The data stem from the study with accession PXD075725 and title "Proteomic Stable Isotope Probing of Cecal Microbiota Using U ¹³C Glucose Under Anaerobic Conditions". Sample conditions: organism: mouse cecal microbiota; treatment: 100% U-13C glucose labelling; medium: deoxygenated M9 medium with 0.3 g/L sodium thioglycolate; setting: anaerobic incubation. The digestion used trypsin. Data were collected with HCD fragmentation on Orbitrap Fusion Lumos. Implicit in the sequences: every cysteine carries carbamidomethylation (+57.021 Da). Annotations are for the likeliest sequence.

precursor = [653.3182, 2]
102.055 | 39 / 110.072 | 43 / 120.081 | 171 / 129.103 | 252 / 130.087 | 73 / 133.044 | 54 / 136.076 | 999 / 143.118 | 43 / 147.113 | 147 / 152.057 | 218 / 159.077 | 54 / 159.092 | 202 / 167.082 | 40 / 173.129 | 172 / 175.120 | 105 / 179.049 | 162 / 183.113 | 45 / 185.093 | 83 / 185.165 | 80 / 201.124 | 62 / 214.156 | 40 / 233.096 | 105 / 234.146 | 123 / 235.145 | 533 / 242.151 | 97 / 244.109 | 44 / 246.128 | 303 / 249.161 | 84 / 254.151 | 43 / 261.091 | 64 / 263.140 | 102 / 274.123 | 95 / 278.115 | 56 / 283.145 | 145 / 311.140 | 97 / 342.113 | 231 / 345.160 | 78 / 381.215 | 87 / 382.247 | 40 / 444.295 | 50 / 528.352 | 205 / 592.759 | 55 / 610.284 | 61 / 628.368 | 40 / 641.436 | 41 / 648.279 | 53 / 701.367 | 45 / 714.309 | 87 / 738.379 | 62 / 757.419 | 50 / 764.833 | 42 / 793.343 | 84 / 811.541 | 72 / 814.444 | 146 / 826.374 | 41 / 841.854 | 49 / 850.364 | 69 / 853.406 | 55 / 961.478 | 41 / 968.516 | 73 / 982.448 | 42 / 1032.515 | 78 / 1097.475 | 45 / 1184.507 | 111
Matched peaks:
a1 133.044
y1 175.120
a2 246.128
b2 274.123
b3 345.160
y4 444.295
y7 757.419
y8 814.444
y9 961.478
y10-CH4SO 968.516
y10 1032.515
Best hit: CIAM[Oxidation]GPTDGLVR, probable
Mods: oxidation on M4; Elemental formula: C53H92N16O18S2; Monoisotopic mass: 1304.6217 Da; Precursor mass error: +0.1 ppm; Explained intensity: 15%; Bonds covered: 6 of 11; Residues whose order the peaks leave open: C1-I2, P6-D8, G9-V11